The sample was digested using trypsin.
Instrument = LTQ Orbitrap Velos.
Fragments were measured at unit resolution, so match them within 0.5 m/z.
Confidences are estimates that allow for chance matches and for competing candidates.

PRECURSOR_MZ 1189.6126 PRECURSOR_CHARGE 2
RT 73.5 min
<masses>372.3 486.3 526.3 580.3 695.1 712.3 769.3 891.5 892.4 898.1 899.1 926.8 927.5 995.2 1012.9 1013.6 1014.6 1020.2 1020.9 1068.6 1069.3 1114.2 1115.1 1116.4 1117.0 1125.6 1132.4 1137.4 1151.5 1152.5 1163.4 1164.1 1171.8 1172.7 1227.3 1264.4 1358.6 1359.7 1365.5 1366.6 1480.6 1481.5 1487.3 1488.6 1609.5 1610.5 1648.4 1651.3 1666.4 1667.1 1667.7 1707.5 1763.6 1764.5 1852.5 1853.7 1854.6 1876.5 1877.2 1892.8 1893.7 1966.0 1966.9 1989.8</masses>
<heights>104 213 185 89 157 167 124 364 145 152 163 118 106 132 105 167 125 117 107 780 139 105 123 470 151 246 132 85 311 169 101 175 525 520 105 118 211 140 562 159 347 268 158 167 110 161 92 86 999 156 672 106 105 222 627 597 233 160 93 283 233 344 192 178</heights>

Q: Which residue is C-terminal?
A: Lysine, i.e. K.

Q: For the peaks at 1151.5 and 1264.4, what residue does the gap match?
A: That is a gap of 112.9, so it matches leucine or isoleucine (L/I) (residue mass 113.1).

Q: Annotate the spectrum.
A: y14 at 1666.4, y18²⁺ at 1068.6, y15 at 1852.5, y15 isotope at 1853.7, y11 at 1365.5, b19²⁺ at 1116.4, y7 at 891.5, y12 at 1480.6, y16 at 1966.0, y9 at 1151.5, b16 at 1892.8, y12 isotope at 1481.5, b16 isotope at 1893.7, y4 at 486.3, b12 at 1358.6, y16 isotope at 1966.9, b5 at 526.3, b17-NH3 at 1989.8, y9 isotope at 1152.5, b9 at 1013.6, b6 at 712.3, y11 isotope at 1366.6, y7 isotope at 892.4, b12 isotope at 1359.7, b9 isotope at 1014.6, b7 at 769.3, y10 at 1264.4, b11 at 1227.3, b15 at 1763.6, y3 at 372.3

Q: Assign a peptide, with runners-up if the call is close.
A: NKGIIWGEDTLMEYLENPKK (confidence 99%)

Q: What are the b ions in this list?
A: b5, b6, b7, b9, b11, b12, b15, b16 and b19.

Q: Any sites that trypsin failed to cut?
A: The enzyme failed to cut after K2 and K19, giving a count of 2.